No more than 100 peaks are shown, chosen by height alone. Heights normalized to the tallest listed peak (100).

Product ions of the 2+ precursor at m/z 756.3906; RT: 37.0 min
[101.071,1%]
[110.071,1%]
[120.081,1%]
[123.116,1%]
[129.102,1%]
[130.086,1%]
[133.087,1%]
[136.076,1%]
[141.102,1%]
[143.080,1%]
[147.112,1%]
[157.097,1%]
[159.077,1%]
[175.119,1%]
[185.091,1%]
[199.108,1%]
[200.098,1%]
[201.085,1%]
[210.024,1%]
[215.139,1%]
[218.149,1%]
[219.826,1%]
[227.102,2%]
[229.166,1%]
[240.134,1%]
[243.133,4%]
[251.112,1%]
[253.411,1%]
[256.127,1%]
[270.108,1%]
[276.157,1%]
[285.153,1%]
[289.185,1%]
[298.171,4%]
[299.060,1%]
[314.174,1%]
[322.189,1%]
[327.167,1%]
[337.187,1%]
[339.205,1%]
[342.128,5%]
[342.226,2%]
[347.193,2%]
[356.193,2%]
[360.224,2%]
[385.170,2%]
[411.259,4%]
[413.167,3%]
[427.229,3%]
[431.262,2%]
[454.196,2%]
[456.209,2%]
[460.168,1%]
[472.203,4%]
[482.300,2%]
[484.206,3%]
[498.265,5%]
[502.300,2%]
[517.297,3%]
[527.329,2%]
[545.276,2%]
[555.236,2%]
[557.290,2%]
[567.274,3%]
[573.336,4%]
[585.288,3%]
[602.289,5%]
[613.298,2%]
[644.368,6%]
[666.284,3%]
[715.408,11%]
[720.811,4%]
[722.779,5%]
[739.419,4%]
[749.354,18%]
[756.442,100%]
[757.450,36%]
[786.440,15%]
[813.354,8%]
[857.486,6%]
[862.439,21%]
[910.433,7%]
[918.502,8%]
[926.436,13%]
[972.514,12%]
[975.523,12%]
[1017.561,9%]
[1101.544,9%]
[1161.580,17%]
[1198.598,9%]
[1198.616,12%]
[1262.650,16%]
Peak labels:
147.11,y1 +K
218.15,y2 +A
289.19,y3 +A
360.22,y4 +A
431.26,y5 +A
502.30,y6 +A
573.34,y7 +A
644.37,y8 +A
715.41,y9 +A
786.44,y10 +A
857.49,y11 +A
972.51,y12 +D
1101.54,y13 +E
1198.60,y14 +P
243.13,b2 +LE
314.17,b3 +A
129.10,y1-H2O
130.09,y1-NH3
215.14,a2
285.15,int AAAA
342.13,int PED
413.17,int APED
484.21,int PEDAA
555.24,int PEDAAA
Top hit: LEAPEDAAAAAAAAAAK (confidence 99%)
Chemical formula: C64H106N18O24
Mass error: +2.6 ppm
Explained intensity: 22%
Bonds covered: 15 of 16
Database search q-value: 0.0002
From protein: methionine--tRNA ligase (CHLRE_12g487100v5, A0A2K3D2C1)
Protein positions: 601-617
Taxon: Chlamydomonas reinhardtii
Order not fixed by the main ion series: L1-E2
Likely interfering peptide: SPTGEIIFGGETM[Oxidation]R, charge 2, m/z 755.86; its peaks: y1 175.12, b2 185.09, b5 472.20, b6 585.29, y6 666.28, y7 813.35, y8 926.44

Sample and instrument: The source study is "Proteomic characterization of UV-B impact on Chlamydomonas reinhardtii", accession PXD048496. Sample: Chlamydomonas reinhardtii. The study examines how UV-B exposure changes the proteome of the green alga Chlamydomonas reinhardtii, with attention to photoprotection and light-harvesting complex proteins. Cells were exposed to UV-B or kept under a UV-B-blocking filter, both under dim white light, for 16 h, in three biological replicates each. Experimental condition: material: cells, membrane-enriched pellet; treatment: UV-B; time: 16 h; medium: High Salt Medium. Enzymatic digestion was performed using trypsin. Spectra were acquired on Q Exactive HF.